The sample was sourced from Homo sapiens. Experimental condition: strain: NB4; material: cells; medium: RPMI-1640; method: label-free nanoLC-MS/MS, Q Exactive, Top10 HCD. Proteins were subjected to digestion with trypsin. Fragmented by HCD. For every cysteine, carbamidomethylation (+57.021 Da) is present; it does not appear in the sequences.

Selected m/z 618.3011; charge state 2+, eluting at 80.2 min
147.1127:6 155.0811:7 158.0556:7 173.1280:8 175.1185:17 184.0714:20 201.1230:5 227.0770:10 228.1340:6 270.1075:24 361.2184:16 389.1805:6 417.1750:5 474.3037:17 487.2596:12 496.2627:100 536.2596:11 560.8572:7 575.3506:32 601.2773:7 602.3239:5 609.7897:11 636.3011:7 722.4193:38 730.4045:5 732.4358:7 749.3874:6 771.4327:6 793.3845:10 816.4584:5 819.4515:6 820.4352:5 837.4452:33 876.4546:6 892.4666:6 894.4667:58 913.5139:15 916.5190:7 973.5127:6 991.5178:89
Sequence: (carb)-SNPGDFTLSVR [0.90]
Modifications: carbamylation on the N-terminus | Protein: Tyrosine-protein phosphatase non-receptor type 11 (PTPN11, Q06124) | Protein positions: 36-46 | Observed mass: 1234.588 Da | Order taken from the database: S1-N2, S9-V10
Ions assigned:
496.2627  y9(2+)
991.5178  y9
894.4667  y8
722.4193  y6
837.4452  y7
575.3506  y5
270.1075  internal PGD
175.1185  y1
474.3037  y4
361.2184  y3
487.2596  y9-H2O(2+)
609.7897  prec-NH3(2+)
227.0770  b2-H2O
173.1280  internal LS-CO
155.0811  internal PG
876.4546  y8-H2O
973.5127  y9-H2O
417.1750  internal PGDF
201.1230  internal LS